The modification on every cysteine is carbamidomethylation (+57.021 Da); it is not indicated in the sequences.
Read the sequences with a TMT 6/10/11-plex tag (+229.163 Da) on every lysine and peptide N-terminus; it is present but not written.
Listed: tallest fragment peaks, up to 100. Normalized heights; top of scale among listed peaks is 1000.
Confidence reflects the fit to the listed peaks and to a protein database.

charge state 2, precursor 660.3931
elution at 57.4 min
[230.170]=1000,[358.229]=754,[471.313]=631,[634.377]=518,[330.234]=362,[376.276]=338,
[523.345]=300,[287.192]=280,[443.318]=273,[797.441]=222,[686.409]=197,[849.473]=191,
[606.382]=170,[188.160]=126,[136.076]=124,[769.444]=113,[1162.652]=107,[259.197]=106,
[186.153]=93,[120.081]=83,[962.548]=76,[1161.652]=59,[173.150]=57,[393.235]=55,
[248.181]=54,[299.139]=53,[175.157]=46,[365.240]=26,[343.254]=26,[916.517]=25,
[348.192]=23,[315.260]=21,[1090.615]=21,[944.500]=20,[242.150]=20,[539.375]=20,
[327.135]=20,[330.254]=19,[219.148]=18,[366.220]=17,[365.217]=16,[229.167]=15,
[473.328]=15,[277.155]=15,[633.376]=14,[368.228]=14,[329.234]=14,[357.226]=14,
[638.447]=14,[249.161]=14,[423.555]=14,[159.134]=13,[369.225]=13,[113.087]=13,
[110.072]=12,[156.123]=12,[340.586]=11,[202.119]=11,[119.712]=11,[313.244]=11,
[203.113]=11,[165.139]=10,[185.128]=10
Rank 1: GAIYYFK
Assignment confidence: 99%
Modified residues: only the fixed ones
Precursor error: +1.9 ppm
Order not shown by the fragments: none
Fragment ions: 376.276 is y1, 523.345 is y2, 686.409 is y3, 849.473 is y4, 962.548 is y5, 287.192 is b1, 358.229 is b2, 471.313 is b3, 634.377 is b4, 797.441 is b5, 259.197 is a1, 330.234 is a2, 443.318 is a3, 606.382 is a4, 769.444 is a5, 185.128 is internal AI, 249.161 is internal IY-CO, 277.155 is internal IY, 299.139 is internal YY-CO, 327.135 is internal YY, 348.192 is internal AIY, 120.081 is immonium F, 136.076 is immonium Y, 230.170 is whole tag

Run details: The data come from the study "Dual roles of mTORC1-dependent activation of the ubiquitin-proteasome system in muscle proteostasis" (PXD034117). The sample material stems from Mus musculus. Sample details: material: skeletal muscle. The digestion used trypsin. Mass spectrometer used: Q Exactive HF.